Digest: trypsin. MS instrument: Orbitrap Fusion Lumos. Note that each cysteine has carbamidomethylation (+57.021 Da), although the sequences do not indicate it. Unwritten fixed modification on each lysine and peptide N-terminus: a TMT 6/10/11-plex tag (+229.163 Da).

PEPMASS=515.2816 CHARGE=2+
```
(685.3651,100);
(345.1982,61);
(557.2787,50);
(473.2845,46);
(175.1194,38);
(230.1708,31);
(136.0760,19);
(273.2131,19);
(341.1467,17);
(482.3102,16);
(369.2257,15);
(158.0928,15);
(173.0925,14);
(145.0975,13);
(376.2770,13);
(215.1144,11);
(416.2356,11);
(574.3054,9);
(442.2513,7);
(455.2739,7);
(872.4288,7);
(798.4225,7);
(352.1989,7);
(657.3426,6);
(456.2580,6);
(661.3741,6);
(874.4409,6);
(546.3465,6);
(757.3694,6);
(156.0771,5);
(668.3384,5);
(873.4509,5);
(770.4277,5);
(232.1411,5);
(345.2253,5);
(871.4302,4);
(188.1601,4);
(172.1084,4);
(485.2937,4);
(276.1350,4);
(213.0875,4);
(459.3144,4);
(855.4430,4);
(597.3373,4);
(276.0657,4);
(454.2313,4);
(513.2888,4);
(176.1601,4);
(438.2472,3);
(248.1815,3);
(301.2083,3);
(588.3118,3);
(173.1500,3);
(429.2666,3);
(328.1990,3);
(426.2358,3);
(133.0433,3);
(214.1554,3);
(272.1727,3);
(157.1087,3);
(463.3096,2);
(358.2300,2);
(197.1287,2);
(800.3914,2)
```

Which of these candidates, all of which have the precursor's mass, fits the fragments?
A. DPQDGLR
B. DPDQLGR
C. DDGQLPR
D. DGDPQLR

B
Per candidate, the matched b and y ions number 7 for A, 11 for B, 5 for C and 4 for D.

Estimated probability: 0.99
Ion assignments: 175.1194 (y1); 232.1411 (y2); 345.2253 (y3); 473.2845 (y4); 588.3118 (y5); 685.3651 (y6); 345.1982 (b1); 442.2513 (b2); 557.2787 (b3); 798.4225 (b5); 855.4430 (b6); 157.1087 (y1-H2O); 158.0928 (y1-NH3); 215.1144 (y2-NH3); 328.1990 (y3-NH3); 455.2739 (y4-H2O); 456.2580 (y4-NH3); 668.3384 (y6-NH3); 770.4277 (a5); 213.0875 (PD internal); 341.1467 (PDQ internal); 454.2313 (PDQL internal); 230.1708 (intact tag)